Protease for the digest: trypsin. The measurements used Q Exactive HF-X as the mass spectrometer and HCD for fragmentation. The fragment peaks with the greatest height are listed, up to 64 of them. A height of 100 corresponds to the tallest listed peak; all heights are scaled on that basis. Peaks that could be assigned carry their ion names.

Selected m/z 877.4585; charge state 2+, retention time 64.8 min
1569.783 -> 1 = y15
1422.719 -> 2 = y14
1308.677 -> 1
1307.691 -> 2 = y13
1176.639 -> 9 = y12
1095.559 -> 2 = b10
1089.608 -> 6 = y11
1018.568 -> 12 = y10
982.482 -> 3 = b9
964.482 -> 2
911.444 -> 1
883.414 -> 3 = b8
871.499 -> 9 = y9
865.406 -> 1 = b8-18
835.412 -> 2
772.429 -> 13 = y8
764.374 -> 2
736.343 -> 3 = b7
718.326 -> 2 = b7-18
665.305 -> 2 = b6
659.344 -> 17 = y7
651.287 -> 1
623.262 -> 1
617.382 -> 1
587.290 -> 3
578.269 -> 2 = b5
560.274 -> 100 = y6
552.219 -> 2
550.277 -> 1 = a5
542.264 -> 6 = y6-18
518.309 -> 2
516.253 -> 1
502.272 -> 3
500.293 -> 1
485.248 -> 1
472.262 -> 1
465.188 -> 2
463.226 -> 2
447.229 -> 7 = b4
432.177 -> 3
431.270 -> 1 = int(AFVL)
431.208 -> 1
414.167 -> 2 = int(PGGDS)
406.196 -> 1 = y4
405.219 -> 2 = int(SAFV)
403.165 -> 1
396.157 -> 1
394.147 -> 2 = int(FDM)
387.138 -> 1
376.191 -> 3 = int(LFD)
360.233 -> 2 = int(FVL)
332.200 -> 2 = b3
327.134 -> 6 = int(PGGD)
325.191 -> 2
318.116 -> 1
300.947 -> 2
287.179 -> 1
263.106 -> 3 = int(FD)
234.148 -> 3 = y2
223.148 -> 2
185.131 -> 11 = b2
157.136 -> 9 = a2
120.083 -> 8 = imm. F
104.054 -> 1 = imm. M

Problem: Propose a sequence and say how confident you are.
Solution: ALFDMSAFVLVPGGDSK
Est. probability: 99%
Runners-up: none in contention

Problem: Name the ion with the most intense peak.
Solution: The peak at m/z 560.274 comes from y6, that is, the last 6 residues (PGGDSK), charge 1+.

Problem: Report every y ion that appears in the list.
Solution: y2, y4, y6, y7, y8, y9, y10, y11, y12, y13, y14 and y15.